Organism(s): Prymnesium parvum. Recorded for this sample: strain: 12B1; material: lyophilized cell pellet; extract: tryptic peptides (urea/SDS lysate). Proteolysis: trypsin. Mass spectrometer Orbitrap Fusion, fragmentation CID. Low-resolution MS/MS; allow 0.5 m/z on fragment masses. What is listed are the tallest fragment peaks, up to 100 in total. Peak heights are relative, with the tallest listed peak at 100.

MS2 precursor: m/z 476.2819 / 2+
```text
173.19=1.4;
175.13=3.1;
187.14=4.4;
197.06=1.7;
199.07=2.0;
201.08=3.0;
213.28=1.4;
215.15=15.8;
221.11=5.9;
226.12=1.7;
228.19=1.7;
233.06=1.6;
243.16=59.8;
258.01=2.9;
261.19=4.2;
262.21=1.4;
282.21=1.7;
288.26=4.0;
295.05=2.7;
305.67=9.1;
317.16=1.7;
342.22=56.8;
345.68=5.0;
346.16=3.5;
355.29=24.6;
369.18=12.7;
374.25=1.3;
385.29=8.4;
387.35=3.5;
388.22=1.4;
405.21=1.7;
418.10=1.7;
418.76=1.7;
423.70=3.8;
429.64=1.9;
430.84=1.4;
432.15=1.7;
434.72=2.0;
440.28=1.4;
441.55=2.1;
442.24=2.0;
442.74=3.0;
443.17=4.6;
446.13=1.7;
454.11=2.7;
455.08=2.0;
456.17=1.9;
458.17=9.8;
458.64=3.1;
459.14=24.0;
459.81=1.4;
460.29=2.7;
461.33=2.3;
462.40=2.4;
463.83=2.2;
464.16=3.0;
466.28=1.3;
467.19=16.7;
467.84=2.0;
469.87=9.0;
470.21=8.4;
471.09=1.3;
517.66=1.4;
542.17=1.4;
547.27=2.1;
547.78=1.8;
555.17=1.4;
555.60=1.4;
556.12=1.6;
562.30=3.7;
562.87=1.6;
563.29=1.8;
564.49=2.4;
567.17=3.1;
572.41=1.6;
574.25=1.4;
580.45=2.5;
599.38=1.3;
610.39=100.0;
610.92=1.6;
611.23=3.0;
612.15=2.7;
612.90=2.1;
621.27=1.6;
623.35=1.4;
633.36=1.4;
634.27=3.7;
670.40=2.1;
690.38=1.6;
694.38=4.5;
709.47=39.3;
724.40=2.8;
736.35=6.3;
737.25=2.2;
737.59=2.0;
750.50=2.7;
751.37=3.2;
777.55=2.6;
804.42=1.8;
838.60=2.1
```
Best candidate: IEVPQPLR
Confidence in the match: almost certain, 98%
Modifications: none | Chemical formula: C43H74N12O12 | Monoisotopic mass: 950.5549 Da | Precursor error: -6.0 ppm | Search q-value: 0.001 | Protein match: Ferredoxin--nitrite reductase, chloroplastic (AB1Y20_004709, A0AB34IXA9) | Taxon: Prymnesium parvum | Order not shown by the fragments: P4-Q5
Fragment ions: y(5) 610.39 | b(2) 243.16 | b(3) 342.22 | y(6) 709.47 | y(6)++ 355.29 | precursor-H2O++ 467.19 | a(2) 215.15 | y(5)++ 305.67 | y(3) 385.29 | y(2) 288.26 | y(1) 175.13 | b(7) 777.55 | y(7) 838.60